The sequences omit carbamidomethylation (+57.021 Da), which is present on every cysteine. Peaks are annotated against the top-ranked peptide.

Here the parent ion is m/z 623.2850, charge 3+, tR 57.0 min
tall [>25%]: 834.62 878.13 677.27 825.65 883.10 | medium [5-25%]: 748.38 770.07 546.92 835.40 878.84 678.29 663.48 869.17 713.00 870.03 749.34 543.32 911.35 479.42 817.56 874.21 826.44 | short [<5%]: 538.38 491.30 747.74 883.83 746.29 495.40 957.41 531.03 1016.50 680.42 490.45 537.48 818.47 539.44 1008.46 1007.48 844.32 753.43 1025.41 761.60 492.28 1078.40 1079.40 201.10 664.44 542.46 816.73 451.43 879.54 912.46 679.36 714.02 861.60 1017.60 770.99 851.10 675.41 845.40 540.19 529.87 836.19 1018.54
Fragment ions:
| m/z | ion |
|---|---|
| 491.30 | y4 |
| 677.27 | y6 +GE |
| 748.38 | y7 +A |
| 911.35 | y8 +Y |
| 1025.41 | y9 +N |
| 663.48 | y11(2+) +HY |
| 713.00 | y12(2+) +V |
| 770.07 | y13(2+) +N |
| 834.62 | y14(2+) +E |
| 878.13 | y15(2+) +S |
| 201.10 | b2 +LS |
| 543.32 | b5 +ENV |
| 957.41 | b8 +HYN |
| 479.42 | b8(2+) |
| 753.43 | b13(2+) |
| 861.60 | b15(2+) +ES |
| 1007.48 | y9-H2O |
| 825.65 | y14-H2O(2+) |
| 869.17 | y15-H2O(2+) |
| 678.29 | y6 M+1 |
| 749.34 | y7 M+1 |
| 912.46 | y8 M+1 |
Assignment: LSENVHYNYAGEQESK - near certain
Modified residues: none
Chemical formula: C80H118N22O30
Theoretical neutral mass: 1866.8384 Da
Precursor error: -2.8 ppm
Matched intensity: 67%
Backbone bonds with an ion: 12 of 15
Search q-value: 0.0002
From protein: Uncharacterized protein (Bd3030, Q6MIW5)
Species: Bdellovibrio bacteriovorus
Residues whose order the peaks leave open: H6-Y7, G11-E12, E14-S15

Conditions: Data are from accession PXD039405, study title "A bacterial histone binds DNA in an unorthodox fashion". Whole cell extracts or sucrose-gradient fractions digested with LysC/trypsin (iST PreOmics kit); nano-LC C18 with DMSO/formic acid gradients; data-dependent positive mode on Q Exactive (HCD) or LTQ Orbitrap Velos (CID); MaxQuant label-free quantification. Recorded for this sample: organism: Bdellovibrio bacteriovorus; material: cells; extract: sucrose gradient top fraction (soluble cytosolic proteins); method: LTQ Orbitrap Velos, CID, 120 min stepped gradient. The proteins were cleaved with trypsin. The method of fragmentation was CID. Fragment tolerance: 0.5 m/z.